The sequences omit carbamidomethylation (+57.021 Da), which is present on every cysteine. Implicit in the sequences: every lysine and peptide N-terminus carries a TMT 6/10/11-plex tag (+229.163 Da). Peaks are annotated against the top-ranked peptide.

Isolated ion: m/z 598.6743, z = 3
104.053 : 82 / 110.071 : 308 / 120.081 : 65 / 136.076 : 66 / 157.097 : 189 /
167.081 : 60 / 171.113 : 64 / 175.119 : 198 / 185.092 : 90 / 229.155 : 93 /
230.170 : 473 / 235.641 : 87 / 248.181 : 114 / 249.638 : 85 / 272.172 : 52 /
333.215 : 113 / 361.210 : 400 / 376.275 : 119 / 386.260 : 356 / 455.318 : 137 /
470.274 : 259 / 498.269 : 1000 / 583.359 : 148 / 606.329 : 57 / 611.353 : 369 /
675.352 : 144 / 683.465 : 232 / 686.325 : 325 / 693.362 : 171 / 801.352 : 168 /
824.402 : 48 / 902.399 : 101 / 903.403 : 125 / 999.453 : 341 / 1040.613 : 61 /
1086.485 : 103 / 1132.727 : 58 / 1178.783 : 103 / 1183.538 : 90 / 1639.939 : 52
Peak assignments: 229.155 is y2 +PL, 683.465 is y4 +PK, 606.329 is b4, 693.362 is b5 +S, 824.402 is b6 +M, 675.352 is b5-H2O, 104.053 is imm. M, 230.170 is whole tag
Top candidate: SSTTSMTSVPKPL (fairly high)
Calculated monoisotopic mass: 1793.0010 Da; Precursor mass error: +0.0 ppm; Bond coverage: 5 of 12; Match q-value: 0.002; Protein: 26S proteasome non-ATPase regulatory subunit 2 (PSMD2, Q13200); Protein's organism: Homo sapiens; Specificity: one end was not made by the enzyme; Order taken from the database: S1-T4, T7-V9, P10-K11, P12-L13

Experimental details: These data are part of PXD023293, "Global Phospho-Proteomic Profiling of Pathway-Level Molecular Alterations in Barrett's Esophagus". Organism of origin: Homo sapiens. Conditions of this sample: material: esophageal biopsy; multiplexed: Barrett's esophagus, paired adjacent normal and non-Barrett's control biopsies. Enzymatic digestion was performed using trypsin. For these measurements the instrument was Q Exactive HF-X. Peaks come from MaxQuant's processed lists, in which most multiply charged fragments are given as 1+.